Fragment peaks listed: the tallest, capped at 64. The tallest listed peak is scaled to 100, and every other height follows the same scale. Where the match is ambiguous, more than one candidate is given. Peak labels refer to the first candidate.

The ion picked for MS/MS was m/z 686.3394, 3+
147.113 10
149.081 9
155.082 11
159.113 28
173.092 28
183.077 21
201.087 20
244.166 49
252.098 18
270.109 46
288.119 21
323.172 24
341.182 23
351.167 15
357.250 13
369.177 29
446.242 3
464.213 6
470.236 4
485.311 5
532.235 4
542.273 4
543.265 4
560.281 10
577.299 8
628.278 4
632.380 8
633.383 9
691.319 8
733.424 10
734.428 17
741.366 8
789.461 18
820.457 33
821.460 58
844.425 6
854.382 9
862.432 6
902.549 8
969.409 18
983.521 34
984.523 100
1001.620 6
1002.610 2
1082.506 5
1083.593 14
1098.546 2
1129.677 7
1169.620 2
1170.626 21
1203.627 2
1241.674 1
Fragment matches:
y(1)	147.113
y(5)	560.281
y(6)	691.319
b(8)-H2O	844.425
y(7)	854.382
b(8)	862.432
y(8)	969.409
y(9)	1082.506
b(11)	1203.627
Candidates:
#1 AFKPTTESLIDYMNNANK (confidence 0.90)
PTMs: none; Elemental formula: C90H141N23O30S; Theoretical neutral mass: 2055.9935 Da; Mass error: +1.4 ppm; Intensity explained: 9%; Bonds covered: 7 of 17; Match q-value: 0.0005; Organism: Plasmodium falciparum; Order not shown by the fragments: A1-S8, N14-N17
Likely interfering peptide: EASVYSTFQLPK, 2+, precursor 685.35. Ions: b(2) 201.087, y(2) 244.166, b(3) 288.119, y(3) 357.250, y(4) 485.311, y(5) 632.380, y(6) 733.424, y(7) 820.457, y(8) 983.521, y(10) 1169.620

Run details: The sample analysed here came from Plasmodium falciparum 3D7. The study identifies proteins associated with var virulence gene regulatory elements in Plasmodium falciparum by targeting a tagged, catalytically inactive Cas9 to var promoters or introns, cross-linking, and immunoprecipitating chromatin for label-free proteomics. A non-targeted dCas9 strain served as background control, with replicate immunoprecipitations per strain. The enzyme used for digestion was trypsin. Acquisition: HCD on Q Exactive HF-X.